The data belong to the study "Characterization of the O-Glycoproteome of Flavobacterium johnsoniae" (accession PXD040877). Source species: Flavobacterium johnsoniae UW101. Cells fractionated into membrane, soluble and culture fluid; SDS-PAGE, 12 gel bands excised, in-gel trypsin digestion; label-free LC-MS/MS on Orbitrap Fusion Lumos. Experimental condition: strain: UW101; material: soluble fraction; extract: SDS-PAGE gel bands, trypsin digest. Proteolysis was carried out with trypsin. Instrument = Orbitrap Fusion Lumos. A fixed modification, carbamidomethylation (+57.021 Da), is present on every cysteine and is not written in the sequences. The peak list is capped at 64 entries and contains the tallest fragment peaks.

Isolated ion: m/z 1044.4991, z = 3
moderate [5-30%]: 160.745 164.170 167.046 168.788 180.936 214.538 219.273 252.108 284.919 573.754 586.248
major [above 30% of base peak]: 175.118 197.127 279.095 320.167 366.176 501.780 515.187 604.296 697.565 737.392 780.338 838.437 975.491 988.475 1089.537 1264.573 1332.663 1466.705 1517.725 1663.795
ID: KHFDDHIIEEGFFGQEINHTTYNLAR
Confidence: 90%
Theoretical neutral mass: 3130.4897 Da; Order not shown by the fragments: K1-H6, I7-F12, F13-I17, T21-A25
Labelled peaks:
| m/z | ion |
|---|---|
| 175.118 | y(1) |
| 737.392 | y(6) |
| 838.437 | y(7) |
| 975.491 | y(8) |
| 1089.537 | y(9) |
| 1663.795 | y(14) |
| 780.338 | b(6) |
| 366.176 | int DHI |
| 515.187 | int HFDD |